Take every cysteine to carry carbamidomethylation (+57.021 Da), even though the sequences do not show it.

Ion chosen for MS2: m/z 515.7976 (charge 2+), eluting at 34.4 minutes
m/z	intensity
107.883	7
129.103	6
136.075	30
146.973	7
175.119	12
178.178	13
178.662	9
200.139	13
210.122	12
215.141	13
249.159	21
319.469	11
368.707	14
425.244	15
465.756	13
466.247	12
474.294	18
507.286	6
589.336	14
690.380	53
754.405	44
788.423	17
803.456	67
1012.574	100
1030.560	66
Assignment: QVITDVISR, confident, 99%
Modifications: none
Formula: C44H79N13O15
Monoisotopic mass: 1029.5819 Da
Precursor error: -1.2 ppm
Matched intensity: 35%
Bonds covered: 5 of 8
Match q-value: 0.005
Precursor neutral mass: 1029.581 Da
Stretches of unproven order: Q1-V2, V6-S8
Peak identities: 175.12 -> y1, 200.14 -> a2, 210.12 -> b2-H2O, 425.24 -> b4-NH3, 474.29 -> y4, 507.29 -> parent-NH3++, 589.34 -> y5, 690.38 -> y6, 803.46 -> y7

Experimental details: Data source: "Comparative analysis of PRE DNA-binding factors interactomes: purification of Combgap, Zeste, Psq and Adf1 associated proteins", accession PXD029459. The biological material was derived from Drosophila melanogaster. The sample: strain: S2 cells; material: nuclear extract; extract: immunoprecipitation eluate. The peptides result from digestion with trypsin. Instrument for these spectra: Orbitrap Fusion Lumos.